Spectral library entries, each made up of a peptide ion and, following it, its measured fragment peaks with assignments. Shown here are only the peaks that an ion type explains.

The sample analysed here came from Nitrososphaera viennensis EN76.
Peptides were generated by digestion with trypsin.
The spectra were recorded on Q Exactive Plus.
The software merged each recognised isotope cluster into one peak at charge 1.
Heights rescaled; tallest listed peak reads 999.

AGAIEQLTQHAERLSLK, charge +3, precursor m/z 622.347
[129.066, 429] b2
[129.102, 310] y1-H2O
[130.086, 132] y1-NH3
[147.112, 112] y1
[157.134, 450] int(AI-CO)
[185.129, 188] int(AI)
[200.102, 679] b3
[215.139, 108] int(LT)
[240.098, 77] int(EQ-H2O)
[243.134, 72] int(IE)
[258.109, 73] int(EQ)
[285.192, 311] a4
[313.186, 54] b4
[347.233, 67] y3
[371.192, 106] int(IEQ)
[424.220, 42] b5-H2O
[591.830, 80] y10 2+
[648.372, 103] y11 2+
[712.404, 121] y12 2+
[816.488, 112] y7
[953.553, 285] y8
[1534.833, 266] y13-H2O
[1552.839, 999] y13
[1665.929, 267] y14
How sure: confident

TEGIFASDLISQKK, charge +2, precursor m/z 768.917
[120.081, 161] imm(F)
[129.103, 141] y1-H2O
[147.113, 49] y1
[203.103, 352] a2
[231.097, 556] b2
[275.208, 87] y2
[288.119, 999] b3
[318.181, 71] int(GIF)
[373.208, 450] a4
[401.204, 206] b4
[490.299, 307] y4
[530.252, 19] b5-H2O
[568.816, 53] y10 2+
[601.292, 50] b6-H2O
[603.386, 45] y5
[653.869, 33] y12 2+
[716.464, 100] y6
[831.495, 54] y7
[918.523, 391] y8
[989.562, 350] y9
[1118.612, 20] y10-H2O
[1136.632, 985] y10
[1306.730, 232] y12
How sure: confident